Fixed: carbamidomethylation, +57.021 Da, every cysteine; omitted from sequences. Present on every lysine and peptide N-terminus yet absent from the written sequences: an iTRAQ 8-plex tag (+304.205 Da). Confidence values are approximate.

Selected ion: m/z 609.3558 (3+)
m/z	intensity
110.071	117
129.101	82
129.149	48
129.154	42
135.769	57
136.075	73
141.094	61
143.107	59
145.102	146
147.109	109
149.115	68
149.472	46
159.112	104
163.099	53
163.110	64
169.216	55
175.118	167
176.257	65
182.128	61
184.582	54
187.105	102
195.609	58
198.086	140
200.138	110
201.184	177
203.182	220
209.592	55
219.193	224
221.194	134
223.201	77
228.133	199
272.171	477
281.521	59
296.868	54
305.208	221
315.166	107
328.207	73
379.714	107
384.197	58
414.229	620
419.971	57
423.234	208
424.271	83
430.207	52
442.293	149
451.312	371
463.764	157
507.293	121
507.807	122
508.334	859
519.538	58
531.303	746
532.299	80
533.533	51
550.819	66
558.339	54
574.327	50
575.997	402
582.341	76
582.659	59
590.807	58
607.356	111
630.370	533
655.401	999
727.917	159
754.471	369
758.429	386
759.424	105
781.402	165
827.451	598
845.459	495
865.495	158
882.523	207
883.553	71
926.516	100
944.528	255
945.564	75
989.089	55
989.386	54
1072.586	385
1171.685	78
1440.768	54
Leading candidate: PEVQSVQVFGK 0.99
Mods: only the fixed ones; Calculated monoisotopic mass: 1825.0559 Da; Precursor error: -5.7 ppm; Intensity explained: 58%; Bonds covered: 9 of 10
Peak assignments:
- int(SV-CO), 159.112
- int(SV), 187.105
- int(VQ-CO), 200.138
- int(VQ), 228.133
- whole tag, 305.208
- int(VQS), 315.166
- y3^2+, 328.207
- int(VQSV), 414.229
- y1, 451.312
- y2, 508.334
- b2, 531.303
- b2 isotope, 532.299
- b3, 630.370
- y3, 655.401
- y4, 754.471
- b4, 758.429
- b4 isotope, 759.424
- b5-H2O, 827.451
- b5, 845.459
- y5-NH3, 865.495
- y5, 882.523
- b6-H2O, 926.516
- b6, 944.528
- b7, 1072.586

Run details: Sample organism: Phaeodactylum tricornutum. Sample details: material: cells; fraction: fraction 2. The mass spectrometer used for acquisition was LTQ Orbitrap Velos.